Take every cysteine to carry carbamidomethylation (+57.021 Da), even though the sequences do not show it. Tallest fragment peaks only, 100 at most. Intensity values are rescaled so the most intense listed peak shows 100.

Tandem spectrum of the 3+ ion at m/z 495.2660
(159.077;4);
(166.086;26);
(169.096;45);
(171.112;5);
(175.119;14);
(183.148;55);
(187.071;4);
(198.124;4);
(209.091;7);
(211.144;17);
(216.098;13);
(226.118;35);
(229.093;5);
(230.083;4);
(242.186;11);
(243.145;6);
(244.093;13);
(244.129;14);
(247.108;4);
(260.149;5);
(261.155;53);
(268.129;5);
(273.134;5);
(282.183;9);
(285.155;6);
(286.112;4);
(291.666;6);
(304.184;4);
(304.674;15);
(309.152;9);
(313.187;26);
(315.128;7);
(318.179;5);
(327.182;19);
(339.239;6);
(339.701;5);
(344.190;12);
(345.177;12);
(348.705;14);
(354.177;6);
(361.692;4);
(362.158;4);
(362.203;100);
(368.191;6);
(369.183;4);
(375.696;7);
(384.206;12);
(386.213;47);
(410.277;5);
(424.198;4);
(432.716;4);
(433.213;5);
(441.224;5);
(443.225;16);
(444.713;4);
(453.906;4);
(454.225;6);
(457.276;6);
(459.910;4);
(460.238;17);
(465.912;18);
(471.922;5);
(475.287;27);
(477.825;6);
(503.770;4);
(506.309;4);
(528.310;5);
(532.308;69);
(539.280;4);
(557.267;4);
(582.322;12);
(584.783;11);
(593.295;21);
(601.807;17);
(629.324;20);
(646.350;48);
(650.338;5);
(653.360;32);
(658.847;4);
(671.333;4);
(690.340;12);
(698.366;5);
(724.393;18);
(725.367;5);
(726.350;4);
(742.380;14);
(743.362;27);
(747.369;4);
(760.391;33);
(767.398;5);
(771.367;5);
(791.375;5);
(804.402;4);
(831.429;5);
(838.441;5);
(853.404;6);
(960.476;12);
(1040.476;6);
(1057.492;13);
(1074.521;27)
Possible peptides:
1) APIKNEANNGLTNK (confident)
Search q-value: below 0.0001 | Protein match: Peptidyl-prolyl cis-trans isomerase (ppiB, Q9I2U9) | Position in protein: 66-79 | Species: Pseudomonas aeruginosa | Measured neutral mass: 1482.776 Da
Assignments: y2 at 261.155 | y3 at 362.203 | y4 at 475.287 | y5 at 532.308 | y6 at 646.350 | y7 at 760.391 | y8 at 831.429 | y9 at 960.476 | y10 at 1074.521 | y11(2+) at 601.807 | b2 at 169.096 | b3 at 282.183 | b4 at 410.277 | b6 at 653.360 | b6(2+) at 327.182 | b7 at 724.393 | b8 at 838.441 | y2-H2O at 243.145 | y2-NH3 at 244.129 | y3-H2O at 344.190 | y3-NH3 at 345.177 | y4-H2O at 457.276 | y6-NH3 at 629.324 | y7-H2O at 742.380 | y7-NH3 at 743.362 | y10-NH3 at 1057.492 | y11-NH3(2+) at 593.295 | y13-NH3(2+) at 698.366 | b5-H2O at 506.309 | b6-H2O(2+) at 318.179 | internal-GL at 171.112 | internal-PI-CO at 183.148 | internal-PI at 211.144 | internal-TN at 216.098 | internal-NN at 229.093 | internal-IK at 242.186 | internal-NE at 244.093 | internal-NGL at 285.155 | internal-NNG at 286.112 | internal-NEA at 315.128 | internal-PIK at 339.239 | internal-KNEA at 443.225 | internal-PIKNE at 582.322

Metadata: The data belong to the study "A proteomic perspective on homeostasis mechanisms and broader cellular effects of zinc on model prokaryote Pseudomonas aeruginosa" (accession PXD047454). The sample was sourced from Pseudomonas aeruginosa PAO1. Sample conditions: material: cells; medium: M9 minimal medium; time: 16 h (mid-log phase). Peptides were generated by digestion with trypsin. Note that the instrument was Q Exactive.